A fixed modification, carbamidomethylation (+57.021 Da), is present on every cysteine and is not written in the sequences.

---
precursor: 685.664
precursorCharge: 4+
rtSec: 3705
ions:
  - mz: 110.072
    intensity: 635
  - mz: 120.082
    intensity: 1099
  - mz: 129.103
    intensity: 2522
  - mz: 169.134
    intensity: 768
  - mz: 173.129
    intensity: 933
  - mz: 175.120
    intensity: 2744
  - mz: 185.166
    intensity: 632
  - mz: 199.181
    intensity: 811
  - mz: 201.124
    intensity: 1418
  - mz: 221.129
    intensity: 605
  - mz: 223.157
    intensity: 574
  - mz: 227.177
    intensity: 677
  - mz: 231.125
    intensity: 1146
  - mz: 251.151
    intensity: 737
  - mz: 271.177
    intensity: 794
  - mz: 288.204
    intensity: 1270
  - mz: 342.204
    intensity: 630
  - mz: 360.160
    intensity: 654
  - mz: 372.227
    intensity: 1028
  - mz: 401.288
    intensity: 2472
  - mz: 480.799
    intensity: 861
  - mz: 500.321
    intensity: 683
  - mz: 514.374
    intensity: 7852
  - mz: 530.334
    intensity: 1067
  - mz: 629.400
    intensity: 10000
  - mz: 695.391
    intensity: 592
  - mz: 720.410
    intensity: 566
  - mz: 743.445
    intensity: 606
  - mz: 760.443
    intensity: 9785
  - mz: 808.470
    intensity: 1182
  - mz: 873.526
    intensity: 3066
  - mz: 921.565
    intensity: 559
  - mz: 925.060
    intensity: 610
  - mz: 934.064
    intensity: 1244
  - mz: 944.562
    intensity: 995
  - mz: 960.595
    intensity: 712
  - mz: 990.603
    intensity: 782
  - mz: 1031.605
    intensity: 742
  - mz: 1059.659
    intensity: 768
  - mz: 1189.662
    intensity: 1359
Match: KKDKFISLVLKHIGTSALMDLLLR
Match confidence: near certain, 99%
Competing matches: none in contention
Formula: C126H219N33O32S
Intensity explained: 92%
Cleavages seen: 16 of 23
Precursor neutral mass: 2738.627 Da
Residues the ladder does not order: F5-L8, L10-K11, H12-I13, G14-T15
Annotation: y5 at 629.40; y6 at 760.44; y4 at 514.37; y7 at 873.53; y1 at 175.12; b2^2 at 129.10; y3 at 401.29; internal IS at 201.12; y11 at 1189.66; y2 at 288.20; b17^2 at 934.06; imm(F) at 120.08; b9^2 at 530.33; b3 at 372.23; y8 at 944.56; internal IS-28 at 173.13; b8^2 at 480.80; internal LL-28 at 199.18; y2-17 at 271.18; b18^2 at 990.60; b9 at 1059.66; y9 at 1031.61; internal HI at 251.15; b8 at 960.60; b4 at 500.32; internal LL at 227.18; internal LMD at 360.16; imm(H) at 110.07; internal DLL at 342.20; b17-18^2 at 925.06; b6-17 at 743.45; internal HI-28 at 223.16; y13^2 at 720.41

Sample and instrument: Taxonomy: Homo sapiens. Protein digestion was performed with trypsin. The experiment used HCD for fragmentation.